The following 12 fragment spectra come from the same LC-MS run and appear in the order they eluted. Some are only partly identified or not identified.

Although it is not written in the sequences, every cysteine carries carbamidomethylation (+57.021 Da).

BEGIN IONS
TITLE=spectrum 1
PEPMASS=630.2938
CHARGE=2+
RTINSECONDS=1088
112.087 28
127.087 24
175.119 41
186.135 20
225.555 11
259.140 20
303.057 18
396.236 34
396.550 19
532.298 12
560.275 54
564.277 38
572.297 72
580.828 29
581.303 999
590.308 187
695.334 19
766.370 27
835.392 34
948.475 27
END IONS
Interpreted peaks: none made
Best hit: not identified
Neutral mass: 1258.573 Da

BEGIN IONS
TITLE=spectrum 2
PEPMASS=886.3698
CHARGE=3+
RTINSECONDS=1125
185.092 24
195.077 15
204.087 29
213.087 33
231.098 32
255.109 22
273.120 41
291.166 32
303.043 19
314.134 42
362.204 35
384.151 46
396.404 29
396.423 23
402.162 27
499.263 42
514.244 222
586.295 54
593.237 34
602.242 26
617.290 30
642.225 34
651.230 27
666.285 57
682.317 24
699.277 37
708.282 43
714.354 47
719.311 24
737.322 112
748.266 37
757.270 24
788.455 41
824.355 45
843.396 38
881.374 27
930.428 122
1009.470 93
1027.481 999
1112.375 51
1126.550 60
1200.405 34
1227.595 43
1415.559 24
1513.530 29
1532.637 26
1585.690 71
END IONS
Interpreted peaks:
291.166 → y3
362.204 → y4
499.263 → y5
586.295 → y6
714.354 → y7
843.396 → y8
930.428 → y9
1027.481 → y10
514.244 → y10^2
1126.550 → y11
1227.595 → y12
273.120 → b3
402.162 → b4
617.290 → b6
1200.405 → b11
651.230 → b12^2
1009.470 → y10-18
255.109 → b3-18
384.151 → b4-18
602.242 → b12-98^2
642.225 → b12-18^2
1513.530 → b14-18
757.270 → b14-18^2
1532.637 → b15-98
185.092 → int. PS
213.087 → int. TE-18
231.098 → int. TE
314.134 → int. PSE
666.285 → int. PSEQSH
Best hit: GNTESKT(ph)DGDDTETVPSEQSHASGK
Probability correct: 80%
Other candidates: GNTES(ph)KTDGDDTETVPSEQSHASGK [15%]
Neutral mass: 2656.088 Da

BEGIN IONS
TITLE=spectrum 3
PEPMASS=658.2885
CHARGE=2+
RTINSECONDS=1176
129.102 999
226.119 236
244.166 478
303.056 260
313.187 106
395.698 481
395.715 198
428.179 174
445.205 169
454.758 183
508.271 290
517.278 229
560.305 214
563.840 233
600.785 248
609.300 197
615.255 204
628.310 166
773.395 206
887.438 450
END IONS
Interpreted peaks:
244.166 → y2
615.255 → y5
445.205 → b4
129.102 → y1-18
313.187 → y3-98
517.278 → y5-98
773.395 → y7-98
887.438 → y8-98
508.271 → y9-98^2
428.179 → b4-17
609.300 → parent-98^2
Best hit: SDKNQQGFS(ph)PK
Probability correct: 99%
Precursor error: +1.4 ppm
Bonds covered: 3 of 10
Neutral mass: 1314.562 Da

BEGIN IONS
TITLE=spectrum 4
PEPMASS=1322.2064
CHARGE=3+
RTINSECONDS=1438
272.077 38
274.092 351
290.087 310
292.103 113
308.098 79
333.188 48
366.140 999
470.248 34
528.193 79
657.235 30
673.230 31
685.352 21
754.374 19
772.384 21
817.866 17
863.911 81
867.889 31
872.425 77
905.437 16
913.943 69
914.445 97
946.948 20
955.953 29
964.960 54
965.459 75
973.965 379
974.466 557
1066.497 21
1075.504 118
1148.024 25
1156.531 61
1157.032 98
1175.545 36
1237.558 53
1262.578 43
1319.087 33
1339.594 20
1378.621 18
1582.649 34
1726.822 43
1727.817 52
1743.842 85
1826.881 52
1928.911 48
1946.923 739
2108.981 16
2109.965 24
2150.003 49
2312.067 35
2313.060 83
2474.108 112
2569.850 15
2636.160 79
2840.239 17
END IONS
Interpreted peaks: none made
Best hit: unknown
Neutral mass: 3963.597 Da

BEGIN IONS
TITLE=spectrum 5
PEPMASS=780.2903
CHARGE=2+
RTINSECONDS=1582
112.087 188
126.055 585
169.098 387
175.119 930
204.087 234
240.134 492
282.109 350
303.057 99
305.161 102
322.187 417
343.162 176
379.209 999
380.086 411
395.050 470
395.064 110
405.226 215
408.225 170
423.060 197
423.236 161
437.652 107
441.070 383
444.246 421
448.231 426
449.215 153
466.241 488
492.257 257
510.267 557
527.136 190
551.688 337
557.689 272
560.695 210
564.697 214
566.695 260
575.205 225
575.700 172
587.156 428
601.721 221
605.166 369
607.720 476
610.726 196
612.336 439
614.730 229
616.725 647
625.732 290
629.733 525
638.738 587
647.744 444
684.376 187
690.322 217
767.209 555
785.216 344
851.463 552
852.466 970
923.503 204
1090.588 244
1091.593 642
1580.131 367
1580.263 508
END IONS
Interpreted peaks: none made
Best hit: unidentified
Neutral mass: 1558.566 Da

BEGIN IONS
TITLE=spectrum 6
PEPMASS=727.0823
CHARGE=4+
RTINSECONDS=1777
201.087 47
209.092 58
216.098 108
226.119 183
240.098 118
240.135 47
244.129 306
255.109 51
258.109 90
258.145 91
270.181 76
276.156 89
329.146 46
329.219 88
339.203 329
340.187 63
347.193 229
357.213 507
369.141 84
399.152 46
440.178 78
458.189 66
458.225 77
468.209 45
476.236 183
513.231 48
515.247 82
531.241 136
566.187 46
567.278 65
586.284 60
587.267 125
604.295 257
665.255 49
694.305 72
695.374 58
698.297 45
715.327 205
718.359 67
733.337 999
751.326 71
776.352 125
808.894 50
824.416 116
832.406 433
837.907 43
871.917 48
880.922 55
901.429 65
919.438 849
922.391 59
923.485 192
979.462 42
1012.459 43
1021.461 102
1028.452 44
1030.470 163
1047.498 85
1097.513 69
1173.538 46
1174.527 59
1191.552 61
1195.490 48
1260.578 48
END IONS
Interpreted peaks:
276.156 → y2
347.193 → y3
476.236 → y4
604.295 → y5
733.337 → y6
832.406 → y7
919.438 → y8
1047.498 → y9
1191.552 → y11
244.129 → b2
357.213 → b3
922.391 → b8
1021.461 → b9
776.352 → b14^2
258.145 → y2-18
458.225 → y4-18
586.284 → y5-18
587.267 → y5-17
715.327 → y6-18
901.429 → y8-18
1030.470 → y9-17
515.247 → y9-18^2
1173.538 → y11-18
1174.527 → y11-17
226.119 → b2-18
339.203 → b3-18
340.187 → b3-17
695.374 → b7-98
824.416 → b8-98
923.485 → b9-98
1260.578 → b11-18
808.894 → b15-98^2
880.922 → b17-98^2
1028.452 → b19-18^2
329.219 → a3
201.087 → int. AE
216.098 → int. SQ
240.098 → int. EQ-18
258.109 → int. EQ
329.146 → int. QEA
458.189 → int. EQEA
566.187 → int. PS(ph)TAE
665.255 → int. PS(ph)TAEV
Best hit: DKLPS(ph)TAEVKEDSAYGSQSVEQEAEK
Probability correct: 50%
Other candidates: DKLPST(ph)AEVKEDSAYGSQSVEQEAEK [45%]
Neutral mass: 2904.300 Da

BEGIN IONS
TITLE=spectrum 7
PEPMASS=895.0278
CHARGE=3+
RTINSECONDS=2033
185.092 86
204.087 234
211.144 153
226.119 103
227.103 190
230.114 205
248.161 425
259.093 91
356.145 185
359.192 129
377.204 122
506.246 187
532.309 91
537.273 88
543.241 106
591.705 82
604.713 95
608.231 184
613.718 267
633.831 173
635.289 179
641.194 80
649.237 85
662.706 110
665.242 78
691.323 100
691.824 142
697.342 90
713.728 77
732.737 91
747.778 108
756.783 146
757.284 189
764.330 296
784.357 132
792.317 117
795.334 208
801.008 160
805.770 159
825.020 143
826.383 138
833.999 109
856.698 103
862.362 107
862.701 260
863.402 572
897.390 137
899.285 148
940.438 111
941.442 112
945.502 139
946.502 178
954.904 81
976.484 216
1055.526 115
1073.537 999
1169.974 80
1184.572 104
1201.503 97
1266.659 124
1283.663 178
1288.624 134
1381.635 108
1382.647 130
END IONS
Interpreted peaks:
248.161 → y2
377.204 → y3
506.246 → y4
764.330 → y6
863.402 → y7
976.484 → y8
1073.537 → y9
537.273 → y9^2
1288.624 → y11
662.706 → b11^2
805.770 → b14^2
359.192 → y3-18
1055.526 → y9-18
1184.572 → y10-17
899.285 → b8-18
613.718 → b11-98^2
649.237 → b12-98^2
732.737 → b13-18^2
756.783 → b14-98^2
211.144 → int. PI
226.119 → int. QP
227.103 → int. PE
259.093 → int. EE
356.145 → int. PEE
608.231 → int. PEEHD
697.342 → int. PIVEEE
757.284 → b14-98^2 isotope
Best hit: AAPEEHDS(ph)PT(ph)EASQPIVEEEETK
Probability correct: 90%
Precursor error: -0.3 ppm
Bonds covered: 9 of 22
Neutral mass: 2682.062 Da

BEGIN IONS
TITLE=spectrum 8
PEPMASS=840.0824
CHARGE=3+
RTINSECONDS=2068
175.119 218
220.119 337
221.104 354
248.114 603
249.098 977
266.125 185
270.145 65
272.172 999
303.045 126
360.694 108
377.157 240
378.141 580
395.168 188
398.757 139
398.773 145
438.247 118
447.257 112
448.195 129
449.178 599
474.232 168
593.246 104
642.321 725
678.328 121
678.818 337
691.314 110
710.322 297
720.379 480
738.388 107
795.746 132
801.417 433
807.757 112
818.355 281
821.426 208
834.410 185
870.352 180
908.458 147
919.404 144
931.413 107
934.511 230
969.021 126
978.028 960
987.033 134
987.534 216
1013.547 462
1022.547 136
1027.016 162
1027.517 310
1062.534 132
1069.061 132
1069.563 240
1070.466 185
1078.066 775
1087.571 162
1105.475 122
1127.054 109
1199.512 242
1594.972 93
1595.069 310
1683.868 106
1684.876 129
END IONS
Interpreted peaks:
175.119 → y1
272.172 → y2
593.246 → y5
818.355 → y7
919.404 → y8
1027.016 → y18^2
1062.534 → y19^2
1127.054 → y20^2
266.125 → b2
395.168 → b3
438.247 → y4-98
720.379 → y7-98
360.694 → y7-98^2
821.426 → y8-98
934.511 → y9-98
978.028 → y18-98^2
1013.547 → y19-98^2
1078.066 → y20-98^2
248.114 → b2-18
249.098 → b2-17
377.157 → b3-18
378.141 → b3-17
448.195 → b4-18
449.178 → b4-17
678.328 → b12-18^2
678.818 → b12-17^2
834.410 → parent-17^3
1027.517 → y18^2 isotope
Best hit: QHEAPSNRPLNELLTPQGPS(ph)PR
Probability correct: 90%
Precursor error: +5.1 ppm
Bonds covered: 8 of 21
Neutral mass: 2517.225 Da

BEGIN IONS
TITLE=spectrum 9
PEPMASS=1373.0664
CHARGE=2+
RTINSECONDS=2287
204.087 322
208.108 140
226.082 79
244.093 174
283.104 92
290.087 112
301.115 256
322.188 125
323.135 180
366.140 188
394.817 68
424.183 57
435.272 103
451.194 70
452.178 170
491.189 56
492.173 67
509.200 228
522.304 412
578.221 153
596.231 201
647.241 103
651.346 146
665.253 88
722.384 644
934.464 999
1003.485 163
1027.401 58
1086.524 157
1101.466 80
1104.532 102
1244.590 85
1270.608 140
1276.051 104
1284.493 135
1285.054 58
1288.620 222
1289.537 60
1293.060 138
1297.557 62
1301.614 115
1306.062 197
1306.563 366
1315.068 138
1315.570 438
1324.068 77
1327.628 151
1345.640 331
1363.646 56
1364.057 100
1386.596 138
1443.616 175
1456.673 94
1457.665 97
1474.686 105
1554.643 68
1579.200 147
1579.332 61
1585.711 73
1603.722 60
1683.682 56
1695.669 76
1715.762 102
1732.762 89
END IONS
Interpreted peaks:
322.188 → y2
435.272 → y3
522.304 → y4
651.346 → y5
722.384 → y6
934.464 → y8
1101.466 → y9
1289.537 → y11
1386.596 → y12
1443.616 → y13
1003.485 → y9-98
1104.532 → y10-98
1288.620 → y12-98
1345.640 → y13-98
1474.686 → y14-98
1554.643 → y14-18
1603.722 → y15-98
1683.682 → y15-18
1732.762 → y16-98
208.108 → b2-18
323.135 → b3-17
451.194 → b4-18
452.178 → b4-17
509.200 → b5-17
596.231 → b6-17
1027.401 → b10-17
1284.493 → b12-18
1324.068 → parent-98^2
1364.057 → parent-18^2
226.082 → int. NE-18
244.093 → int. NE
283.104 → int. NEG-18
301.115 → int. NEG
Best hit: QPNEGSSSQEEEGPSTS(ph)PDAESLFR
Probability correct: 99%
Precursor error: +3.5 ppm
Bonds covered: 10 of 24
Neutral mass: 2744.118 Da

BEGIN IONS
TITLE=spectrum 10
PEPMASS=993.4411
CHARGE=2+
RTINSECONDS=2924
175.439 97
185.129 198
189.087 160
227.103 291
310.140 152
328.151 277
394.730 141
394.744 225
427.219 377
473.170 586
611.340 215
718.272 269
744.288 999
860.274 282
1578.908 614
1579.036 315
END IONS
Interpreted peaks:
860.274 → y7
185.129 → b2
611.340 → b6
189.087 → y2-98
Best hit: LAVPTEVSTEVPEMDTS(ph)T
Probability correct: 40%
Other candidates: LAVPTEVSTEVPEMDTST(ph) [10%]; LAVPTEVSTEVPEMDT(ph)ST [10%]
Neutral mass: 1984.868 Da

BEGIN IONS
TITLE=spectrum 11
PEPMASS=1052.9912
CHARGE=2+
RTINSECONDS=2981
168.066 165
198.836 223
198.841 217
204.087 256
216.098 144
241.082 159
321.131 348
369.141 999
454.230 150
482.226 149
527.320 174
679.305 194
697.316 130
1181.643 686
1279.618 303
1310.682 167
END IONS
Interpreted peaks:
1279.618 → y11
241.082 → b2
369.141 → b3
482.226 → b4
697.316 → b6
527.320 → y5-98
1181.643 → y11-98
1310.682 → y12-98
679.305 → b6-18
454.230 → a4
216.098 → int. NT
Best hit: (pyro)-QEQINTEPLEDTVLS(ph)PTK
Probability correct: 75%
Other candidates: (pyro)-QEQINTEPLEDTVLSPT(ph)K [15%]
Neutral mass: 2103.968 Da

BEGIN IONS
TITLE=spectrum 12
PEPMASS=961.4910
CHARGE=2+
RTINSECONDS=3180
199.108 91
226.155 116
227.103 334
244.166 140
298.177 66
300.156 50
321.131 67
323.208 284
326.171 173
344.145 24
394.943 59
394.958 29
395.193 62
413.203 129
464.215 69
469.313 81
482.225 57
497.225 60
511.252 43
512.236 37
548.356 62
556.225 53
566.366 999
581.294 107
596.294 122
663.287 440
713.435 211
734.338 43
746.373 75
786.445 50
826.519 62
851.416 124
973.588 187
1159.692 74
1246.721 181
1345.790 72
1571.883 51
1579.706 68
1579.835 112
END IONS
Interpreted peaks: none made
Best hit: unknown
Neutral mass: 1920.967 Da

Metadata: Organism of origin: Homo sapiens. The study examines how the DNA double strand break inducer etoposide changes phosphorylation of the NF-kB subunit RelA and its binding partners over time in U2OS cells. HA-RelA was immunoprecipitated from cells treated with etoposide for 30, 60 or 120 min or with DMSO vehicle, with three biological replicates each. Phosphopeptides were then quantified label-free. Conditions of this sample: strain: U2OS; material: cells; genotype: stable HA-RelA expression; treatment: etoposide; dose: 50 µM; time: 60 min; medium: DMEM with 10% FBS; extract: anti-HA RelA immunoprecipitation, TiO2 phosphopeptide enrichment. The protease here was trypsin. Fragmentation: HCD; instrument: Q Exactive HF.